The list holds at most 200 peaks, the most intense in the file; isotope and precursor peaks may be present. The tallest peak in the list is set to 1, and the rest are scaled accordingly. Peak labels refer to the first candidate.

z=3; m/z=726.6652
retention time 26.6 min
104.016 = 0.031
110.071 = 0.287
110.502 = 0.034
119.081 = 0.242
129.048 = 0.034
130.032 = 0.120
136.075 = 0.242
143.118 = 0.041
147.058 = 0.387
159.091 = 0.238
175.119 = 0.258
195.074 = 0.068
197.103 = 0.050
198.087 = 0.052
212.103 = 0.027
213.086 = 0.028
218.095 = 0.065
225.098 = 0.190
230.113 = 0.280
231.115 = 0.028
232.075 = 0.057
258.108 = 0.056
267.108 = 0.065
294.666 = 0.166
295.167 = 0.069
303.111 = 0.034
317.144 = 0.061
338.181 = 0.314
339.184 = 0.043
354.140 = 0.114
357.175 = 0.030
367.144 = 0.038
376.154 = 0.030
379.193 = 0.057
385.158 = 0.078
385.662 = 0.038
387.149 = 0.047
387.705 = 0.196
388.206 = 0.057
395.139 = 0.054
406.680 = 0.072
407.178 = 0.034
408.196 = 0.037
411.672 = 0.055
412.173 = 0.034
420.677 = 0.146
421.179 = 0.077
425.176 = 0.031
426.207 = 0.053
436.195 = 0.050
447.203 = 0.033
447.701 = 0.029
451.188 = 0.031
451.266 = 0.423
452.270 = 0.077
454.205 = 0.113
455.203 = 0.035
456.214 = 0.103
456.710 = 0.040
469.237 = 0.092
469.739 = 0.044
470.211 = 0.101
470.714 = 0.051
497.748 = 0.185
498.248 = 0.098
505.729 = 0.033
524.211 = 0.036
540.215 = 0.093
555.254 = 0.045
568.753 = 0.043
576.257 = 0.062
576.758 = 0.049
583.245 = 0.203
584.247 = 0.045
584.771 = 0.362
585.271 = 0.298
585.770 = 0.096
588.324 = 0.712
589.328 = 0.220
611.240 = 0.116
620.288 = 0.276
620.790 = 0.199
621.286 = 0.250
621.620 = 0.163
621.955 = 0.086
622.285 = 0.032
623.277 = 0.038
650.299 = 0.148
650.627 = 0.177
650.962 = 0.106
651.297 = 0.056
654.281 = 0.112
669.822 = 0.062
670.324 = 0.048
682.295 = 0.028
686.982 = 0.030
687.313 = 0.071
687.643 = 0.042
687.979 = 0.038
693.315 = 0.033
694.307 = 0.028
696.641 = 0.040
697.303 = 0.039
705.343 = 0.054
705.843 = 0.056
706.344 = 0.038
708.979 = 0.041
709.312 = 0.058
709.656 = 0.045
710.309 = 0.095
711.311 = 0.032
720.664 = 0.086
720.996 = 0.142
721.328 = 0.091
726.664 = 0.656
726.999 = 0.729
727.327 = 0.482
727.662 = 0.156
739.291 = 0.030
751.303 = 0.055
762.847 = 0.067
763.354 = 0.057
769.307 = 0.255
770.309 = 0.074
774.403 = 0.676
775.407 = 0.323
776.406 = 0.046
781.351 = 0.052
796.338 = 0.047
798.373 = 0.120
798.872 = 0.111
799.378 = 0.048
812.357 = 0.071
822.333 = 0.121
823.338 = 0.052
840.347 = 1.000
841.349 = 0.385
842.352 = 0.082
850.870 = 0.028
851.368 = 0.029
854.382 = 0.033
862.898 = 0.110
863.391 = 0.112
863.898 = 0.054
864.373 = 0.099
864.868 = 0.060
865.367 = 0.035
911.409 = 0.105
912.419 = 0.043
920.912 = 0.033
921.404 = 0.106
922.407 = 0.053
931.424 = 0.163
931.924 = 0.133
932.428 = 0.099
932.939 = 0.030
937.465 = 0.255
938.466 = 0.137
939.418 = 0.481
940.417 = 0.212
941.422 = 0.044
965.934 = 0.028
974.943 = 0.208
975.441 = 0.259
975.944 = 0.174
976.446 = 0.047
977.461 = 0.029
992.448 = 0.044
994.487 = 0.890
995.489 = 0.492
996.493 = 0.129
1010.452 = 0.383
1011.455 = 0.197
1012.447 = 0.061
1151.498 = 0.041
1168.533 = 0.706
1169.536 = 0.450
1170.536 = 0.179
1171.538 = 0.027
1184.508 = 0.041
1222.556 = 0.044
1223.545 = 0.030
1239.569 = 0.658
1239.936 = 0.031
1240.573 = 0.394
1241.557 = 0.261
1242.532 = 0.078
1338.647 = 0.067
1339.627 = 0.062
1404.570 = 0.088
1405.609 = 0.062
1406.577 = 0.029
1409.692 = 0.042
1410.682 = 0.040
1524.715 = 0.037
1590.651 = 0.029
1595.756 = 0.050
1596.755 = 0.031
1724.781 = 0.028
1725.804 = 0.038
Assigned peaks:
175.12 y1+
338.18 y2+
451.27 y3+
588.32 y4+
294.67 y4++
774.40 y5+
387.71 y5++
937.47 y6+
469.24 y6++
994.49 y7+
497.75 y7++
1168.53 y8+
584.77 y8++
1239.57 y9+
620.29 y9++
1338.65 y10+
669.82 y10++
705.34 y11++
1524.72 y12+
798.37 y13++
1724.78 y14+
862.90 y14++
931.42 y15++
621.29 y15+++
974.94 y16++
650.30 y16+++
230.11 b2+
317.14 b3+
454.21 b4+
583.25 b5+
654.28 b6+
769.31 b7+
385.16 b7++
840.35 b8+
420.68 b8++
939.42 b9+
470.21 b9++
1010.45 b10+
505.73 b10++
1184.51 b11+
1404.57 b13+
1590.65 b14+
920.91 b16++
379.19 y5-NH3++
1151.50 y8-NH3+
576.26 y8-NH3++
854.38 y14-NH3++
965.93 y16-H2O++
212.10 b2-H2O+
213.09 b2-NH3+
436.20 b4-H2O+
751.30 b7-H2O+
376.15 b7-H2O++
822.33 b8-H2O+
411.67 b8-H2O++
921.40 b9-H2O+
992.45 b10-H2O+
426.21 a4+
555.25 a5+
812.36 a8+
720.66 parent-H2O+++
726.66 parent+++
197.10 internal SH-CO
225.10 internal SH
232.08 internal C[+71.0371]G
258.11 internal ADA
267.11 internal HE
303.11 internal AC[+71.0371]G
354.14 internal SHE
357.18 internal ADAV
387.15 internal EADA
395.14 internal C[+71.0371]GY
425.18 internal SHEA
110.07 imm(H)
136.08 imm(Y)
159.09 imm(W)
231.12 b2+ iso1
295.17 y4++ iso1
339.18 y2+ iso1
385.66 b7++ iso1
388.21 y5++ iso1
412.17 b8-H2O++ iso1
421.18 b8++ iso1
452.27 y3+ iso1
469.74 y6++ iso1
470.71 b9++ iso1
498.25 y7++ iso1
576.76 y8-NH3++ iso1
584.25 b5+ iso1
585.27 y8++ iso1
585.77 y8++ iso2
589.33 y4+ iso1
620.79 y9++ iso1
621.62 y15+++ iso1
621.96 y15+++ iso2
622.29 y15+++ iso3
670.32 y10++ iso1
705.84 y11++ iso1
706.34 y11++ iso2
721.00 parent-H2O+++ iso1
721.33 parent-H2O+++ iso2
727.00 parent+++ iso1
727.33 parent+++ iso2
727.66 parent+++ iso3
770.31 b7+ iso1
775.41 y5+ iso1
776.41 y5+ iso2
798.87 y13++ iso1
799.38 y13++ iso2
823.34 b8-H2O+ iso1
841.35 b8+ iso1
842.35 b8+ iso2
922.41 b9-H2O+ iso1
931.92 y15++ iso1
932.43 y15++ iso2
938.47 y6+ iso1
940.42 b9+ iso1
941.42 b9+ iso2
975.44 y16++ iso1
975.94 y16++ iso2
976.45 y16++ iso3
995.49 y7+ iso1
996.49 y7+ iso2
1011.46 b10+ iso1
1169.54 y8+ iso1
1170.54 y8+ iso2
1171.54 y8+ iso3
1240.57 y9+ iso1
Peptide call: TQSHEADAVAC[+71.0371]GYWHLYR
Estimated confidence: high
Other contenders: none close
Modified residues: propionamide on C11; Chemical formula: C96H136N28O29S; Cleavages seen: 16 of 17; Species: Eubacterium maltosivorans; Measured neutral mass: 2176.974 Da

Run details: The sample was obtained from Eubacterium maltosivorans. Sample conditions: material: cells; medium: basal medium with 2.5 g/L peptone and 2.5 g/L yeast extract; treatment: carnitine; dose: 20 mM; time: late exponential phase. Protease used: trypsin. The instrument was Orbitrap Exploris 480, and the fragmentation method was HCD.